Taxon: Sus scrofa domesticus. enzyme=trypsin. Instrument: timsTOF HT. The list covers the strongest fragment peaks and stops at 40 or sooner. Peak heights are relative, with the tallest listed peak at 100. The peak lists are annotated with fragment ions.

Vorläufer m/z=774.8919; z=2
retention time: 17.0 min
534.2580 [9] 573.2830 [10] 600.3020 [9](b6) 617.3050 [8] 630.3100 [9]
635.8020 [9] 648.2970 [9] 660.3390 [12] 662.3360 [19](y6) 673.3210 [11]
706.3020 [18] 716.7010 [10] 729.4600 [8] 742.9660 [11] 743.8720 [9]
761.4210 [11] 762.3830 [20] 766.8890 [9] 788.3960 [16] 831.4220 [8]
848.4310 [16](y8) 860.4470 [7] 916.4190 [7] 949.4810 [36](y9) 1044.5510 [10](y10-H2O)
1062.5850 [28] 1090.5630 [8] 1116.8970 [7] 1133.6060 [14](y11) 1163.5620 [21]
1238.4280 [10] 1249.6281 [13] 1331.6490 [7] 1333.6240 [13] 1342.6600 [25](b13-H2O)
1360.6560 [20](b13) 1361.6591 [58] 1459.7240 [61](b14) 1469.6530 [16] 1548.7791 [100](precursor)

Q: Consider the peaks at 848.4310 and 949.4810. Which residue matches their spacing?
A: Gap 101.0500: threonine (T), residue mass 101.0477.

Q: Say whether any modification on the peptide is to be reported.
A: None.

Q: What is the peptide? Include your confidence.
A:
1) TAQDALTSVKESEVA - 0.99

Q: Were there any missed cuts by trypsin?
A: The sequence shows 1: after K10.

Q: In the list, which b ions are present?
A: b6, b13 and b14.

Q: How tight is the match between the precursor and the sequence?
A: The calculated m/z equals 774.8912; accordingly, the error equals +0.9 ppm.

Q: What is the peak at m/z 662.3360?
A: m/z 662.3360: y6, the last 6 residues (KESEVA), charge 1+.